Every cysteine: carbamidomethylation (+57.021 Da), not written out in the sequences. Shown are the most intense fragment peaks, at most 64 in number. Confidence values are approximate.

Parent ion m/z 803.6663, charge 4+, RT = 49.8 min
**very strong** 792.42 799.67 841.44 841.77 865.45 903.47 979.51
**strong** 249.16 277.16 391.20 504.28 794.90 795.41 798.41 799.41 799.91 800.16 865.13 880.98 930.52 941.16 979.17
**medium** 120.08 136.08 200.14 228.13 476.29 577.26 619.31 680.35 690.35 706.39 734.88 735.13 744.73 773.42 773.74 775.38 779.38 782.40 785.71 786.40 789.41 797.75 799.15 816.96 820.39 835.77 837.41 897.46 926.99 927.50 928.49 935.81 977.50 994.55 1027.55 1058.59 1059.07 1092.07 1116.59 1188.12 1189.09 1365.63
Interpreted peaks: 120.08 = immonium F; 136.08 = immonium Y; 200.14 = internal LN-CO; 228.13 = internal LN; 249.16 = a2+; 277.16 = b2+; 391.20 = b3+; 476.29 = a4+; 504.28 = b4+; 619.31 = b5+; 690.35 = b6+; 773.42 = y20+++; 792.42 = y21+++; 799.41 = prec-NH3++++; 799.67 = prec-NH3++++ isotope; 799.91 = prec-NH3++++ 2nd isotope; 800.16 = prec-NH3++++ 3rd isotope; 816.96 = y13++; 820.39 = b7-NH3+; 837.41 = b7+; 841.44 = y22+++; 841.77 = y22+++ isotope; 865.13 = y23+++; 865.45 = y23+++ isotope; 880.98 = y14++; 903.47 = y24+++; 930.52 = y15++; 941.16 = y25+++; 979.17 = y26+++; 979.51 = y26+++ isotope; 994.55 = y16++; 1058.59 = y18++; 1188.12 = y21++
Sequence: YLNIDAFGSDGAQVQSQLLWHLQRQAPR [90%]
Modifications: none | Calculated monoisotopic mass: 3210.6323 Da | Intensity explained: 75% | Cleavages seen: 12 of 27 | Observed mass: 3210.636 Da

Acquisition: Sample details: run type: standard. Fragmentation was carried out by HCD. The sample consists of synthetic peptides.